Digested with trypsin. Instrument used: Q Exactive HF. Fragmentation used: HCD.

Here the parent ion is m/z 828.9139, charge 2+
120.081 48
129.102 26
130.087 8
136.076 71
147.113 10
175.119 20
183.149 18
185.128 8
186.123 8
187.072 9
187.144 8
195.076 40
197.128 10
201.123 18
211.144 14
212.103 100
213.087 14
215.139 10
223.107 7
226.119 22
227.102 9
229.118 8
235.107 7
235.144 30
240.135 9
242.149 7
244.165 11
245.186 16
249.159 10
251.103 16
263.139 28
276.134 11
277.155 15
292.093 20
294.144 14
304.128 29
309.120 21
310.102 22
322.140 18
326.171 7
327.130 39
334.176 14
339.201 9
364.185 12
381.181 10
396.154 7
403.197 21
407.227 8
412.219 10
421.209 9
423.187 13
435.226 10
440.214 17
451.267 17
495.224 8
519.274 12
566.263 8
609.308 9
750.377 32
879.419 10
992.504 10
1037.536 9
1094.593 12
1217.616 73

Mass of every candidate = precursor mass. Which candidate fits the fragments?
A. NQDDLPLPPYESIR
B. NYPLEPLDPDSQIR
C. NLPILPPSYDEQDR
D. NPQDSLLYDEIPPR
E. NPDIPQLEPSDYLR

E, namely NPDIPQLEPSDYLR. Series b and y, matched ions: 1 for A, 1 for B, 1 for C, 2 for D and 10 for E.

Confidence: 0.99
Fragment assignments: 175.12 is y1, 451.27 is y3, 750.38 is y6, 879.42 is y7, 992.50 is y8, 1217.62 is y10, 609.31 is y10++, 212.10 is b2, 327.13 is b3, 440.21 is b4, 195.08 is b2-NH3, 309.12 is b3-H2O, 310.10 is b3-NH3, 423.19 is b4-NH3, 412.22 is a4, 183.15 is int. IP-CO, 201.12 is int. DI-CO, 211.14 is int. IP, 213.09 is int. PD, 226.12 is int. PQ, 227.10 is int. EP, 229.12 is int. DI, 242.15 is int. QL, 249.16 is int. YL-CO, 277.16 is int. YL, 326.17 is int. PDI, 339.20 is int. IPQ, 136.08 is imm Y